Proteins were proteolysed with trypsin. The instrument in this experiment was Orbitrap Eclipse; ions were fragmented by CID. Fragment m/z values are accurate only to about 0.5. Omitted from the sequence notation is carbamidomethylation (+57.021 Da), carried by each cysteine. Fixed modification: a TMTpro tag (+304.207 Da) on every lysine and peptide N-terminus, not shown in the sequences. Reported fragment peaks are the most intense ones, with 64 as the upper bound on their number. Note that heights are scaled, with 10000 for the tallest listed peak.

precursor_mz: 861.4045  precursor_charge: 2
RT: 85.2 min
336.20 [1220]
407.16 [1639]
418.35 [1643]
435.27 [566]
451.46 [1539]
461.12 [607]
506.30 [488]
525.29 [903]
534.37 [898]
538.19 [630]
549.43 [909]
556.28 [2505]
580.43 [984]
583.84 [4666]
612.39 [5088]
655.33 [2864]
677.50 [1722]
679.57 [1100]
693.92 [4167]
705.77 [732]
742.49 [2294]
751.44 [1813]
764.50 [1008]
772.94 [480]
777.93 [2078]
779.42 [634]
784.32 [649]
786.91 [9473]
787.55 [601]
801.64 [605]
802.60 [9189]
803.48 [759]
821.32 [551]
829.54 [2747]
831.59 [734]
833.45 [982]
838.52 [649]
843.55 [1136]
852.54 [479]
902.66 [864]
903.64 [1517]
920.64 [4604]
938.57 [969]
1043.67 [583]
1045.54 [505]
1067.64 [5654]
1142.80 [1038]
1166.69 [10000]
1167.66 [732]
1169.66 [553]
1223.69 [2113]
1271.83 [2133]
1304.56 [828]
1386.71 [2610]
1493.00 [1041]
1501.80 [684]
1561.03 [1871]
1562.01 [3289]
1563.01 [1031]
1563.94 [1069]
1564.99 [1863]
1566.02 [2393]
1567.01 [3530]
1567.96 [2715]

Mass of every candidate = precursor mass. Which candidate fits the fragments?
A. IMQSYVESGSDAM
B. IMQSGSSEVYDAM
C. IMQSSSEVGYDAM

IMQSSSEVGYDAM (C).

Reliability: 99%
Peak assignments:
- y3, 336.20
- b1, 418.35
- y5-H2O, 538.19
- b2, 549.43
- y5, 556.28
- y6, 655.33
- b3, 677.50
- b4, 764.50
- y7, 784.32
- b5-H2O, 833.45
- p-H2O++, 852.54
- b6-H2O, 920.64
- b6, 938.57
- y10, 1045.54
- b7, 1067.64
- b8, 1166.69
- b8 13C, 1167.66
- b9, 1223.69
- y12, 1304.56
- b10, 1386.71
- b11, 1501.80